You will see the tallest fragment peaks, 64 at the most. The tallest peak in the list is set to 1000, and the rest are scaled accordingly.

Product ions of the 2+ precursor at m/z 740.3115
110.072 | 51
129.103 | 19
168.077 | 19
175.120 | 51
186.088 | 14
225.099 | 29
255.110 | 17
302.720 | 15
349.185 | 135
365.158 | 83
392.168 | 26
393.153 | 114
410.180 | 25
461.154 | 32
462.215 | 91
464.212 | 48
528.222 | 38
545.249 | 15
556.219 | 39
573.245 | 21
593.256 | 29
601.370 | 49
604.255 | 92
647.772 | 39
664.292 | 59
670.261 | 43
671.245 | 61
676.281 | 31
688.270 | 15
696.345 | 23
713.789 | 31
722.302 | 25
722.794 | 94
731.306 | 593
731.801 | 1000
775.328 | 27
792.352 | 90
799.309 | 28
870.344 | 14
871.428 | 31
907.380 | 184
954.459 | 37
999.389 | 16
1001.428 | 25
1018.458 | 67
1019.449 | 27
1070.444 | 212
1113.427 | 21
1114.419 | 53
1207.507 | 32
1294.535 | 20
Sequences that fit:
1. QGSHYDQAQ[Deamidated]DSSR	secure
Chemical formula: C58H86N20O26
Theoretical neutral mass: 1478.6022 Da
Explained intensity: 83%
Bonds covered: 11 of 12
Source protein: Filaggrin (FLG, P20930)
Residues: 2115-2127
Taxon: Homo sapiens
Order not shown by the fragments: none
Annotated peaks:
ion	m/z
imm(H)	110.072
b2-H2O	168.077
y1	175.120
b2	186.088
internal SH	225.099
b3-H2O	255.110
y3	349.185
b4-H2O	392.168
b4-NH3	393.153
b4	410.180
y4	464.212
a5	545.249
b5-NH3	556.219
b5	573.245
y5	593.256
y10 2+	604.255
y11 2+	647.772
y6	664.292
b6-H2O	670.261
b6-NH3	671.245
y12 2+	676.281
b6	688.270
prec-H2O 2+	731.306
prec-NH3 2+	731.801
y7-NH3	775.328
y7	792.352
b7-NH3	799.309
b8-NH3	870.344
y8	907.380
b9-NH3	999.389
y9	1070.444
b10-H2O	1113.427
b10-NH3	1114.419
y10	1207.507
y11	1294.535

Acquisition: This one is from Homo sapiens. Conditions of this sample: material: saliva; clinical group: healthy. Protease used: trypsin. Fragmented using HCD.